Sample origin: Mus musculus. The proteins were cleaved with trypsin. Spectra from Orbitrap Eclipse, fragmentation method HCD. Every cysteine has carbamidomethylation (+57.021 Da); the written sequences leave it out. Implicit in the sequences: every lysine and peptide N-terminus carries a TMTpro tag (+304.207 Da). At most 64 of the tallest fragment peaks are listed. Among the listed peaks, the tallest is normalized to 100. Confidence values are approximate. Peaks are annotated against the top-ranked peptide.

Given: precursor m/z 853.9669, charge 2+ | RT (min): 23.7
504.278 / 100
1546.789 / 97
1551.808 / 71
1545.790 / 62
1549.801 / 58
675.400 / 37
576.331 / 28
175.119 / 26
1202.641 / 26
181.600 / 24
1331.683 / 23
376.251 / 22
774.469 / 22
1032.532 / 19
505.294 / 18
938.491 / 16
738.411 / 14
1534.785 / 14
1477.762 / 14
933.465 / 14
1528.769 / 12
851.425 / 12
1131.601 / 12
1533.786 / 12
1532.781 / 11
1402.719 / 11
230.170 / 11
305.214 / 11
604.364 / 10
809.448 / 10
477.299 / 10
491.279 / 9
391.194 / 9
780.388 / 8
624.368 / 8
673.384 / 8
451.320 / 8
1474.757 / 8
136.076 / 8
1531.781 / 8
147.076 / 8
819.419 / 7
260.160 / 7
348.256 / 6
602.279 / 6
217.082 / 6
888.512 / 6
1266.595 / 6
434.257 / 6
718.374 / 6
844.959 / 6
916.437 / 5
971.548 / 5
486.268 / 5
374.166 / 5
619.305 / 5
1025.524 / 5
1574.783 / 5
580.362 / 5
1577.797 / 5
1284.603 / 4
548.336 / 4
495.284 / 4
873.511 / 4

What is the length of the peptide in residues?
It has 13 residues.

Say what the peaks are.
y1 at 175.119, y3 at 391.194, y4 at 504.278, y5 at 619.305, y6 at 718.374, y7 at 819.419, y8 at 933.465, y9 at 1032.532, y10 at 1131.601, y11 at 1202.641, y12 at 1331.683, b1 at 376.251, b2 at 505.294, b3 at 576.331, b4 at 675.400, b5 at 774.469, b6 at 888.512, y3-NH3 at 374.166, y4-H2O at 486.268, y5-NH3 at 602.279, y8-NH3 at 916.437, b7-H2O at 971.548, a1 at 348.256, a2 at 477.299, a3 at 548.336, precursor-H2O++ at 844.959, int(SE) at 217.082, intact tag at 305.214

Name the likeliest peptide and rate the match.
AEAVVNTVDISER (0.99)

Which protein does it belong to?
pre-rRNA 2'-O-ribose RNA methyltransferase FTSJ3 (Ftsj3, Q9DBE9), residues 755 to 767.

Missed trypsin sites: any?
No missed sites.

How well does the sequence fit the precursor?
Since the calculated m/z is 853.9658, the error works out to +1.2 ppm.

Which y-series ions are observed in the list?
y1, y3, y4, y5, y6, y7, y8, y9, y10, y11 and y12.